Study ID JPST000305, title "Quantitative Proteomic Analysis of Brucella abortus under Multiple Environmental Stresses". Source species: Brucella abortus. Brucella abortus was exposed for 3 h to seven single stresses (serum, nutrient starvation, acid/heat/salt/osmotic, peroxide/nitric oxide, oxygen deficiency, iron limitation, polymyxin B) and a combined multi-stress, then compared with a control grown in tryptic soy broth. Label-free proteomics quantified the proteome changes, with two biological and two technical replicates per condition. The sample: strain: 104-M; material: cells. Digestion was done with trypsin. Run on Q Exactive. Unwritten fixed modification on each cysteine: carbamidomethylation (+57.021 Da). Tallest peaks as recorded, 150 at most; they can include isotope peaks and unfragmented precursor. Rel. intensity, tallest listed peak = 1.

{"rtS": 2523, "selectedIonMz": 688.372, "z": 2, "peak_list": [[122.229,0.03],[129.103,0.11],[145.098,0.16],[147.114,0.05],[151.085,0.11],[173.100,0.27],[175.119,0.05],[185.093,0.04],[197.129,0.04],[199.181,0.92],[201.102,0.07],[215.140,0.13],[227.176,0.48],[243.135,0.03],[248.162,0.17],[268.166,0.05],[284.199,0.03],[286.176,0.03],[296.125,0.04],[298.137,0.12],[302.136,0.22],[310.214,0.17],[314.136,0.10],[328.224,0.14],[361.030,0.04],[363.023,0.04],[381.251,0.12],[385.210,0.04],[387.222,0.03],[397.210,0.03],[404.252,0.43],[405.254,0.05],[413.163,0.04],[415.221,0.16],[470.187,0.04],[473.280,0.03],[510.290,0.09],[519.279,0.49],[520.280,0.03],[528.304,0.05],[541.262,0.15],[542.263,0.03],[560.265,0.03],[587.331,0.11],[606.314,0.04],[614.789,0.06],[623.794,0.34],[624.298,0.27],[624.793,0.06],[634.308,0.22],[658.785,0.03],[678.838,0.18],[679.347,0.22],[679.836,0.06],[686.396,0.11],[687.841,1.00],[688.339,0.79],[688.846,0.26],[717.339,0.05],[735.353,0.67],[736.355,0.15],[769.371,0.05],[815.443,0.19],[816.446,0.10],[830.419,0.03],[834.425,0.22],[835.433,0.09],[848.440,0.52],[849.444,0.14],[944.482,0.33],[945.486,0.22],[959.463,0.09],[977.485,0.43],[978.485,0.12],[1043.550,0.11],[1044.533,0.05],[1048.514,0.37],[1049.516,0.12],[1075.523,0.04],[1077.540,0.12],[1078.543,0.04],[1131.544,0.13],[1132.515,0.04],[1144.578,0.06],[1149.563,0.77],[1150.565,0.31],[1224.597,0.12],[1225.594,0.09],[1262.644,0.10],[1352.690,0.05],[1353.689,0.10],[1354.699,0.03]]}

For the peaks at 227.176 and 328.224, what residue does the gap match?
With a residue mass of 101.048, threonine (T) matches the gap of 101.048.

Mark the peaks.
y1 +K at 147.11 | y2 +T at 248.16 | y4 +GV at 404.25 | y5 +N[Deamidated] at 519.28 | y6 +D at 634.31 | y7 +T at 735.35 | y8 +I at 848.44 | y9 +E at 977.49 | y10 +A at 1048.51 | y11 +T at 1149.56 | y12 +L at 1262.64 | b2 +IL at 227.18 | b3 +T at 328.22 | b5 +AE at 528.30 | y1-H2O at 129.10 | y4-NH3 at 387.22 | y7-H2O at 717.34 | y8-H2O at 830.42 | y9-H2O at 959.46 | y11-H2O at 1131.54 | b3-H2O at 310.21 | b4-H2O at 381.25 | b5-H2O at 510.29 | a2 at 199.18 | int LT-H2O at 197.13 | int LT at 215.14 | int EI at 243.14 | int LTA-H2O at 268.17 | int LTA at 286.18 | int TAE at 302.14 | int LTAE at 415.22 | y4 isotope at 405.25 | y5 isotope at 520.28 | y7 isotope at 736.36 | y8 isotope at 849.44 | y9 isotope at 978.49 | y10 isotope at 1049.52 | y11 isotope at 1150.57

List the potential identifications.
ILTAEITDN[Deamidated]GVTK
Conf.: very high
Next best: n/a

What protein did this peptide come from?
2-isopropylmalate synthase (leuA, Q57BV2), residues 480 to 492.

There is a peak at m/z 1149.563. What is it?
Identity of m/z 1149.563: y11 - the last 11 residues (TAEITDNGVTK), charge 1+.